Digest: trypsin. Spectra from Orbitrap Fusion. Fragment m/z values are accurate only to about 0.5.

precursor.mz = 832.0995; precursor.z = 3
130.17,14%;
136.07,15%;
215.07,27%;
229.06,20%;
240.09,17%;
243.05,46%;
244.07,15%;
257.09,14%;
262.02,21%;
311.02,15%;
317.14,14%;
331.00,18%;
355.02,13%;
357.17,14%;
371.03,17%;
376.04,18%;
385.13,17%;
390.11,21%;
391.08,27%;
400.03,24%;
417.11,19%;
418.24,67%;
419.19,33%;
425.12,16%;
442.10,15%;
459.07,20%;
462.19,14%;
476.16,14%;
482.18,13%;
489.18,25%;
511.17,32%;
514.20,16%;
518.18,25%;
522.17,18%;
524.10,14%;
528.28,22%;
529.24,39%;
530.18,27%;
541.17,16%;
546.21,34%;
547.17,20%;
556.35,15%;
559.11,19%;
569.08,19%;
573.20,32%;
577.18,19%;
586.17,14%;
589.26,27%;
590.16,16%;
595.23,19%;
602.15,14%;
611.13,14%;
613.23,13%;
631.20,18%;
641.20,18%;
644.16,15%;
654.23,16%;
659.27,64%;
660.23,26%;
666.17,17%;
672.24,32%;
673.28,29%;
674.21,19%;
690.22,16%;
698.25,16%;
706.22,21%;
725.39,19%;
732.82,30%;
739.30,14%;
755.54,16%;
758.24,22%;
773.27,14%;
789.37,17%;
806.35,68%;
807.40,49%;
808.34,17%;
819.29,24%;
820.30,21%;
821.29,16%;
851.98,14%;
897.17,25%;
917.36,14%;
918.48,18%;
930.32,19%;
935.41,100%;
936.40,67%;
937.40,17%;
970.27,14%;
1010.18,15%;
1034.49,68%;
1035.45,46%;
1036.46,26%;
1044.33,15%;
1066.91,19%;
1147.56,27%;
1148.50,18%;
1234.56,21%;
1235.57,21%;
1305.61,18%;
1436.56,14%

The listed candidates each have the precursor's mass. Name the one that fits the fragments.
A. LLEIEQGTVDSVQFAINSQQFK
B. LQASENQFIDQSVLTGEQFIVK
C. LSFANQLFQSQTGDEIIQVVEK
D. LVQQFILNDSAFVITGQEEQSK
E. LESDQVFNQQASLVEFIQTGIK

It's E: LESDQVFNQQASLVEFIQTGIK. Matched b and y ions per candidate: 3 for A, 9 for B, 4 for C, 1 for D and 16 for E.

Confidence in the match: 99%
Matched peaks: 215.07 is a2, 243.05 is b2, 317.14 is y3, 417.11 is a4, 418.24 is y4, 529.24 is y5-NH3, 546.21 is y5, 573.20 is b5, 631.20 is b11^2+, 654.23 is b6-H2O, 659.27 is y6, 660.23 is y6 iso1, 672.24 is b6, 789.37 is y7-NH3, 806.35 is y7, 819.29 is b7, 918.48 is b16^2+ or y8-NH3, 935.41 is y8, 936.40 is y8 iso1, 1034.49 is y9, 1035.45 is y9 iso1, 1044.33 is b9-NH3, 1147.56 is y10, 1148.50 is y10 iso1, 1234.56 is y11, 1305.61 is y12